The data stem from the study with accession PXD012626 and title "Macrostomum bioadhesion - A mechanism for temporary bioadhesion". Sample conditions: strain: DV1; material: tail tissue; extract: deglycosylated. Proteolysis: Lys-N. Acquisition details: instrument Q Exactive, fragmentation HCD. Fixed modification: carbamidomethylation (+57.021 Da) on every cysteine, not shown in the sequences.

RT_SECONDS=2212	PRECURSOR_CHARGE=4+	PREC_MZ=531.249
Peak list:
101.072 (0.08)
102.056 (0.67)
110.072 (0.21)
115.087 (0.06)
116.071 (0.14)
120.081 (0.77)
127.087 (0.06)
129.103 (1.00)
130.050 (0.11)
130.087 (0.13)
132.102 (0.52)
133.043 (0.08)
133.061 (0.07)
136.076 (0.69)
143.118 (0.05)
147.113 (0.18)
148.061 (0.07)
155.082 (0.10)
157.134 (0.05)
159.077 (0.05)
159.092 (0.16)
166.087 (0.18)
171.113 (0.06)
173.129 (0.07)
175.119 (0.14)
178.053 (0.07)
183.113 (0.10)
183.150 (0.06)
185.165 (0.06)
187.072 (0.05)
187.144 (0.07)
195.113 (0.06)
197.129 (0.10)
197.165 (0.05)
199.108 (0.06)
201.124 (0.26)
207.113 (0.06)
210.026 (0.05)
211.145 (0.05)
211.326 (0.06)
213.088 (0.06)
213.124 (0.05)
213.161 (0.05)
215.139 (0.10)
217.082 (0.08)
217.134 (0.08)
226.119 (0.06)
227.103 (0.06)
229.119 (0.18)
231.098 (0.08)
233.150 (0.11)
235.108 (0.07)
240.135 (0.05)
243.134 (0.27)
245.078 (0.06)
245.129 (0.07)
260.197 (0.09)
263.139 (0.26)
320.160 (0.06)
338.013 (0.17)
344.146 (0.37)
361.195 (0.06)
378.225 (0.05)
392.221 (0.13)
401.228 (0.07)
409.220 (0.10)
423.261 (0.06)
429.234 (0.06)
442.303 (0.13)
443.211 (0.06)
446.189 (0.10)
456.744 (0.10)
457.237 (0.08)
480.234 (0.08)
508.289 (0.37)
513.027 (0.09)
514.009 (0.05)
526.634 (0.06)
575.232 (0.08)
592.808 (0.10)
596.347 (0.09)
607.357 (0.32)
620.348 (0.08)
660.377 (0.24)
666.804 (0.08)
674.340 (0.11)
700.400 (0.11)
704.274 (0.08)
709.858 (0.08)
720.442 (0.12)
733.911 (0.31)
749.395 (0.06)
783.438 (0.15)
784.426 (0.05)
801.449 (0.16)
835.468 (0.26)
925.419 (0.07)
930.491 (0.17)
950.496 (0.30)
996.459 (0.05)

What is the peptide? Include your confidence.
KSDDEEAYQRQFSDYLK, high

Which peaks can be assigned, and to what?
129.103 -> y1-H2O; 120.081 -> imm. F; 136.076 -> imm. Y; 102.056 -> imm. E; 147.113 -> y1; 166.087 -> b3++; 130.087 -> y1-NH3; 674.340 -> y10++; 446.189 -> b4; 592.808 -> y9++; 260.197 -> y2; 575.232 -> b5; 704.274 -> b6; 101.072 -> imm. Q; 709.858 -> y11++; 199.108 -> b2-NH3; 423.261 -> y3

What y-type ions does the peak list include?
y1, y2, y3, y9, y10 and y11.

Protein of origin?
Large ribosomal subunit protein uL18 (A0A1I8HZ64), residues 212 to 228 (other genes whose proteins hold it: 4).

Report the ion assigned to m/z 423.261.
For m/z 423.261, the assignment is y3: the last 3 residues (YLK), charge 1+.